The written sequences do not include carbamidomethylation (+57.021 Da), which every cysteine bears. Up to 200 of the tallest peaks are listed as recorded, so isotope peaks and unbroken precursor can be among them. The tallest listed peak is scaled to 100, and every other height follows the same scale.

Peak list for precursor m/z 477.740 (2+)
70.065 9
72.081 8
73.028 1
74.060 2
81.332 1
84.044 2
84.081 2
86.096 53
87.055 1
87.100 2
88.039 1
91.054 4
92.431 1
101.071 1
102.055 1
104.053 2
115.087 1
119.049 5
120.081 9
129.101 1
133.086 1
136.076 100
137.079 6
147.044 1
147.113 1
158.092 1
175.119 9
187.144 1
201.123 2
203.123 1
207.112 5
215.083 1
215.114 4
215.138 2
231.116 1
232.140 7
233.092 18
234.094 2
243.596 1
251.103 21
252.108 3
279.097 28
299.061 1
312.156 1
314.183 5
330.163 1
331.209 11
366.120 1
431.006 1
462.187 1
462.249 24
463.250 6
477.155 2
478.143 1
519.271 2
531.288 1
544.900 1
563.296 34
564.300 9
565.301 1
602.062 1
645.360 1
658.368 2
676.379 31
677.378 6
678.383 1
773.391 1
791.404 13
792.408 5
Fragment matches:
y1+ +R 175.12
y2+ +G 232.14
y3+ +V 331.21
y4+ +M 462.25
y5+ +T 563.30
y6+ +L 676.38
y7+ +D 791.40
b2+ +YD 279.10
y1-NH3+ 158.09
y2-NH3+ 215.11
y3-NH3+ 314.18
y6-H2O+ 658.37
y7-H2O+ 773.39
a2+ 251.10
internal LT-CO 187.14
internal MV-CO 203.12
internal LT 215.14
internal MV 231.12
internal DLT-H2O 312.16
internal DLT 330.16
imm V 72.08
imm T 74.06
imm L/I 86.10
imm D 88.04
imm M 104.05
imm Y 136.08
imm L/I M+1 87.10
imm Y M+1 137.08
a2+ M+1 252.11
y4+ M+1 463.25
y5+ M+1 564.30
y5+ M+2 565.30
y6+ M+1 677.38
y6+ M+2 678.38
y7+ M+1 792.41
Sequence: YDLTMVGR 99%
Modified residues: none | Molecular formula: C41H67N11O13S | Bond coverage: 7 of 7 | Taxon: Helicobacter pylori | Residues the ladder does not order: none

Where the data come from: Bacterial cell lysates digested with trypsin, with phosphopeptide analysis; LC-MS/MS on Q Exactive and TripleTOF 5600 instruments. Proteolytic enzyme: trypsin.